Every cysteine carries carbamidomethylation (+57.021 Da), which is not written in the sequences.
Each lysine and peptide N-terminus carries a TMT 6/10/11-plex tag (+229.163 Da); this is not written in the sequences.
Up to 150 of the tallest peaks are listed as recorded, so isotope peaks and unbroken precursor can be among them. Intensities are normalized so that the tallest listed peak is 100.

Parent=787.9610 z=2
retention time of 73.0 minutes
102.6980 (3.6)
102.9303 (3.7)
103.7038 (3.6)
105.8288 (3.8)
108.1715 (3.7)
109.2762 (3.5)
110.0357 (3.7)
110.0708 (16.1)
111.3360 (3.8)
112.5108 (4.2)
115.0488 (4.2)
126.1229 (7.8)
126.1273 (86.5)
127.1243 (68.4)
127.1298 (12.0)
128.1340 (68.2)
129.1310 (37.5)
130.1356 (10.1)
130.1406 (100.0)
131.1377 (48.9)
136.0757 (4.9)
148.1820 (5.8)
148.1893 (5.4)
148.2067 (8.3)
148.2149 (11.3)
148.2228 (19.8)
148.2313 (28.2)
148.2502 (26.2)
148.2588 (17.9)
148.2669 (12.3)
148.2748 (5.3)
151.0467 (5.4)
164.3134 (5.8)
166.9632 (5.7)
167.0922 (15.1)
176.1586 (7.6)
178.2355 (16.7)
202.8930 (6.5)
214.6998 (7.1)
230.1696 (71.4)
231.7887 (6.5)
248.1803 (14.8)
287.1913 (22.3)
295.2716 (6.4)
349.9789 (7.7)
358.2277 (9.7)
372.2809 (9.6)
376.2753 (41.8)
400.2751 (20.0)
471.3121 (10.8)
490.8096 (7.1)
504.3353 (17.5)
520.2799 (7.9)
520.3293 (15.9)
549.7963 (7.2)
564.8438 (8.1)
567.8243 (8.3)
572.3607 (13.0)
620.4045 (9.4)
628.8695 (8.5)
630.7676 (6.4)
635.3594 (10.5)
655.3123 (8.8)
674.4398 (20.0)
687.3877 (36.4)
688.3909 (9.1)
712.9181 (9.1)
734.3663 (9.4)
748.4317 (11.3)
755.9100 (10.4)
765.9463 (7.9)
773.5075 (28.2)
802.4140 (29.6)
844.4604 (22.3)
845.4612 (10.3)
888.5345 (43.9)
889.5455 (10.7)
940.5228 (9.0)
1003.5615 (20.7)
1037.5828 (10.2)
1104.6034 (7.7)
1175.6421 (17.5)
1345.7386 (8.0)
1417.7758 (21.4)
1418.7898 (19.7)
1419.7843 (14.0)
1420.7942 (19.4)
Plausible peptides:
1. GIATN[Deamidated]DVGIQK (confidence 0.99)
PTMs: deamidation on N5
Error: -0.4 ppm
Explained intensity: 59%
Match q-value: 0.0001
Protein match: Electron transfer flavoprotein-ubiquinone oxidoreductase (ETFDH, U5Q9M7)
Residues: 213-223
Neutral mass: 1573.907 Da
Order taken from the database: G8-I9
Fragment assignments: y1 at 376.2753 | y2 at 504.3353 | y4 at 674.4398 | y5 at 773.5075 | y6 at 888.5345 | y7 at 1003.5615 | y8 at 1104.6034 | y9 at 1175.6421 | b1 at 287.1913 | b2 at 400.2751 | b3 at 471.3121 | b4 at 572.3607 | b5 at 687.3877 | b6 at 802.4140 | a2 at 372.2809 | cleaved tag at 230.1696 | tag reporter at 126.1229 | tag reporter at 126.1273 | tag reporter at 127.1243 | tag reporter at 127.1298 | tag reporter at 128.1340 | tag reporter at 129.1310 | tag reporter at 130.1356 | tag reporter at 130.1406 | tag reporter at 131.1377 | b5 iso1 at 688.3909 | y6 iso1 at 889.5455

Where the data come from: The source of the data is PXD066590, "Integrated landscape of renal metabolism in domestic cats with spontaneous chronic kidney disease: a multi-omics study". Organism: Felis catus. Experimental condition: material: kidney cortex. Protease used: trypsin. Instrument = Orbitrap Fusion Lumos.